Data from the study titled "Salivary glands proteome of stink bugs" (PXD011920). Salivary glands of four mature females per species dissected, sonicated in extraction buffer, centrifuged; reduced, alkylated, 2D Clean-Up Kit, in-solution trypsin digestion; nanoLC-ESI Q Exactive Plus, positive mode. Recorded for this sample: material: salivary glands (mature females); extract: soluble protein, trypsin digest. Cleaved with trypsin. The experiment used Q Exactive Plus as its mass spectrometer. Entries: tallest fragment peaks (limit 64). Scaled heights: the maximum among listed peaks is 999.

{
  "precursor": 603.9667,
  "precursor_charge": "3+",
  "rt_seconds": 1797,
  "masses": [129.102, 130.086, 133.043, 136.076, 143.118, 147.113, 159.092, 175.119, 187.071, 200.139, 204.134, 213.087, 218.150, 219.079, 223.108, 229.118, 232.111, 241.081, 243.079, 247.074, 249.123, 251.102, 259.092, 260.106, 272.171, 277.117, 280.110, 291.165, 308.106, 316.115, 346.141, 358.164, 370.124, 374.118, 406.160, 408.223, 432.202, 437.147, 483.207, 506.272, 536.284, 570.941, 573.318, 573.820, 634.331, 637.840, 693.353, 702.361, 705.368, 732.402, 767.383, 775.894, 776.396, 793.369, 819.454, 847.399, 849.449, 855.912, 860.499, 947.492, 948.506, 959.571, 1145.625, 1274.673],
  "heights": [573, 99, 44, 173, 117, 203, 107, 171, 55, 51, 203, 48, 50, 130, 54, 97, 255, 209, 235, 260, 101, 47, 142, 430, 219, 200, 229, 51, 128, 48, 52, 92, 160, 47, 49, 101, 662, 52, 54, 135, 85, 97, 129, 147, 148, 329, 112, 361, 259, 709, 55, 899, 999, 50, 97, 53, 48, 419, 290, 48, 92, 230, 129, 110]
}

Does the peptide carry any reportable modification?
Yes; carbamidomethylation on C2.

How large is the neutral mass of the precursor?
1808.878 Da, found by subtracting 1.00728 from the m/z and multiplying the difference by 3.

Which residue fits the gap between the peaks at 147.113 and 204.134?
The distance between the peaks is 57.021, which fits the residue mass of glycine (G), 57.021.

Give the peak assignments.
y1 +K = 147.113, y2 +G = 204.134, y4 +GF = 408.223, y5 +Q = 536.284, y7 +PV = 732.402, y8 +K = 860.499, y9 +V = 959.571, y11 +GE = 1145.625, y11^2 = 573.318, y12 +E = 1274.673, y12^2 = 637.840, y13^2 +E = 702.361, y14^2 +F = 775.894, y15^2 +C(cam) = 855.912, y15^3 = 570.941, b2 +VC(cam) = 260.106, y1-18 = 129.102, y1-17 = 130.086, y13-18^2 = 693.353, y14-17^2 = 767.383, y15-17^2 = 847.399, a2 = 232.111, internal EG = 187.071, internal EV = 229.118, internal EE-18 = 241.081, internal FE-28 = 249.123, internal EE = 259.092, internal FE = 277.117, internal C(cam)F-28 = 280.110, internal C(cam)F = 308.106, internal EEG = 316.115, internal FEE = 406.160, internal C(cam)FE = 437.147, imm(C(cam)) = 133.043, y11^2 13C = 573.820, y14^2 13C = 776.396

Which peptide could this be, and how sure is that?
VC(cam)FEEGEVKPVQGFGK, 99%